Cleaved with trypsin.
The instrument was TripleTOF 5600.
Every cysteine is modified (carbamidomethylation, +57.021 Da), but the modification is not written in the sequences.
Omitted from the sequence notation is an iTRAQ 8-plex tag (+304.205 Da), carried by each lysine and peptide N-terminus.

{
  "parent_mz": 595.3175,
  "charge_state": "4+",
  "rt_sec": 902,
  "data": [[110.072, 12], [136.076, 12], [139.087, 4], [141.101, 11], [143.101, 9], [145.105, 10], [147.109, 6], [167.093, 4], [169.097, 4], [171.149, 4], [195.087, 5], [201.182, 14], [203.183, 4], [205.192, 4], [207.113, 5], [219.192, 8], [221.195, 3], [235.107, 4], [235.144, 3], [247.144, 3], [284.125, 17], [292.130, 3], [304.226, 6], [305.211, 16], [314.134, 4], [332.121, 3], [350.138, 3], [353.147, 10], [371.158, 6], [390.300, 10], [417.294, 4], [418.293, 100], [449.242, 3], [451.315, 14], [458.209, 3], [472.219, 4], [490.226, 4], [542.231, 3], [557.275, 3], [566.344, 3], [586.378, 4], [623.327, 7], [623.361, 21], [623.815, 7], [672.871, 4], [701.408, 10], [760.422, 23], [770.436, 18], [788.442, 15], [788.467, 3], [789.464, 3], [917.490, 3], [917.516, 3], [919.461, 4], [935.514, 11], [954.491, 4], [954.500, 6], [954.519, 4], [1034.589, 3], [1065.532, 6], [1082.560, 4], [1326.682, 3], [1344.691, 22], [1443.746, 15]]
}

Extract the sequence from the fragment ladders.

The precursor m/z of 595.3175 at charge 4+ translates to a neutral mass of 2377.241 Da.

y fragments, read from the C-terminus, starting with one water and one proton (19.018):
y1 451.315: +432.297 = K(+304.21)
y2 566.344: +115.029 = D
y3 623.361: +57.017 = G
y4 760.422: +137.061 = H
y6 954.500: +194.078 = maybe G + H; order not shown
y7 1082.560: +128.060 = Q
y9 1344.691: +262.131 = maybe V + Y; order not shown
y10 1443.746: +99.055 = V
From the last y ion to the whole peptide (MH+): 934.50 = a stretch that the mass alone does not identify

b ladder from the N-terminus, baseline proton = 1.007:
b1 418.293: +417.286 = L/I with the terminal +304.21
b3 586.378: +168.085 = maybe A + P; order not shown
b4 701.408: +115.030 = D
b5 788.442: +87.034 = S
b6 935.514: +147.072 = F
b7 1034.589: +99.075 = V

Result: L{168.085}DSFV{262.131}Q{194.078}HGDK, incomplete where a mass is shown. Leu and Ile weigh the same, so both are written L.

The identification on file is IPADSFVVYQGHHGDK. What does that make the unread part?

Gap 168.085 -> PA (168.090)
Gap 262.131 -> VY (262.132)
Gap 194.078 -> GH (194.080)
Its calculated mass is 2377.264 Da, and the precursor gives 2377.241.

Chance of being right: 0.99
What each peak is: 110.072 is immonium H, 136.076 is immonium Y, 141.101 is int. PA-CO, 167.093 is int. GH-CO, 169.097 is int. PA, 195.087 is int. GH, 207.113 is int. SF-CO, 235.107 is int. SF, 247.144 is int. FV, 292.130 is int. YQ, 305.211 is intact tag, 390.300 is a1, 418.293 is b1, 449.242 is y5 2+, 451.315 is y1, 566.344 is y2, 586.378 is b3, 623.361 is y3, 701.408 is b4, 760.422 is y4, 770.436 is b5-H2O, 788.442 is b5, 917.490 is b6-H2O, 935.514 is b6, 954.500 is y6, 1034.589 is b7, 1065.532 is y7-NH3, 1082.560 is y7, 1326.682 is y9-H2O, 1344.691 is y9, 1443.746 is y10